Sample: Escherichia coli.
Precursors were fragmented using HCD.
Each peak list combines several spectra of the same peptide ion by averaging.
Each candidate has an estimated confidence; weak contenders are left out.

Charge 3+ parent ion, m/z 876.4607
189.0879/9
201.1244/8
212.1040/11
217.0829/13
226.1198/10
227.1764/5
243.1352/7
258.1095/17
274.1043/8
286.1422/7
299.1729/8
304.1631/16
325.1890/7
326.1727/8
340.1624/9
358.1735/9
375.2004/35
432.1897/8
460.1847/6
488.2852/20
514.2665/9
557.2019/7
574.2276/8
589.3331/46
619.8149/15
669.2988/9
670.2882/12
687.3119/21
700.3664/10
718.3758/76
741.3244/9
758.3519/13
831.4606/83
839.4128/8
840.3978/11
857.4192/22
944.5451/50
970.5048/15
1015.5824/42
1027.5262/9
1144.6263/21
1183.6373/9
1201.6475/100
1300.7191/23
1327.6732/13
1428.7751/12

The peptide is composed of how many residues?
Residue count: 26.

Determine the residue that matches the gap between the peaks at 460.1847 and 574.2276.
The gap amounts to 114.0429; the matching residue is asparagine (N) at residue mass 114.0429.

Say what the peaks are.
{"a2": 189.0879, "b2": 217.0829, "int. LL": 227.1764, "int. LE": 243.1352, "int. GEA": 258.1095, "b3": 274.1043, "int. VGE": 286.1422, "int. NIA": 299.1729, "y2": 304.1631, "y3-NH3": 358.1735, "y3": 375.2004, "a4": 432.1897, "b4": 460.1847, "y4": 488.2852, "b5-NH3": 557.2019, "b5": 574.2276, "y5": 589.3331, "b6-H2O": 669.2988, "b6-NH3": 670.2882, "b6": 687.3119, "y6-H2O": 700.3664, "y6": 718.3758, "b7-NH3": 741.3244, "b7": 758.3519, "y7": 831.4606, "b8-H2O": 839.4128, "b8-NH3": 840.3978, "b8": 857.4192, "y8": 944.5451, "b9": 970.5048, "y9": 1015.5824, "b10": 1027.5262, "y10": 1144.6263, "y11-H2O": 1183.6373, "y11": 1201.6475, "y12": 1300.7191, "b14": 1327.6732, "y14": 1428.7751}

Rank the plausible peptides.
#1 SEGWNIAVLGATGAVGEALLETLAER - confident